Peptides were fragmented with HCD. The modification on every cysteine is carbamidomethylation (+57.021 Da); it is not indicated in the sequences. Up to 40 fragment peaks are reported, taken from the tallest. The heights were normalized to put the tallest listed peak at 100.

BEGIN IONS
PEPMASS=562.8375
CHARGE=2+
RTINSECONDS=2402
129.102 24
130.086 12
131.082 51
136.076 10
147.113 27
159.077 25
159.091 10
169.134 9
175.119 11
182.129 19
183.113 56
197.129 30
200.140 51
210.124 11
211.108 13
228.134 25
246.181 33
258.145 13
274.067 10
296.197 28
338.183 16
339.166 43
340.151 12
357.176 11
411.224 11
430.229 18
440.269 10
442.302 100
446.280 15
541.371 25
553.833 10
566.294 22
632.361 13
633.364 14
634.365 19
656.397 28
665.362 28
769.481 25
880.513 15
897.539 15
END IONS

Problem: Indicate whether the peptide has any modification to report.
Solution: Modifications to report: none.

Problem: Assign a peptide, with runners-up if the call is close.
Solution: QVQLDVPVVK - 99%

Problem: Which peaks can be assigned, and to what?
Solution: y4 (442.302) | a2 (200.140) | b3-NH3 (339.166) | y2 (246.181) | int. VP (197.129) | b6-H2O (665.362) | int. VPV (296.197) | y6 (656.397) | y1 (147.113) | b2 (228.134) | y7 (769.481) | y5 (541.371) | y1-H2O (129.102) | b5-H2O (566.294) | b3-H2O (338.183) | y8-NH3 (880.513) | y8 (897.539) | b2-NH3 (211.108) | y1-NH3 (130.086) | int. QLD (357.176) | b2-H2O (210.124) | int. DVPV (411.224) | precursor-H2O^2 (553.833) | y8-H2O^2 (440.269) | int. VP-CO (169.134)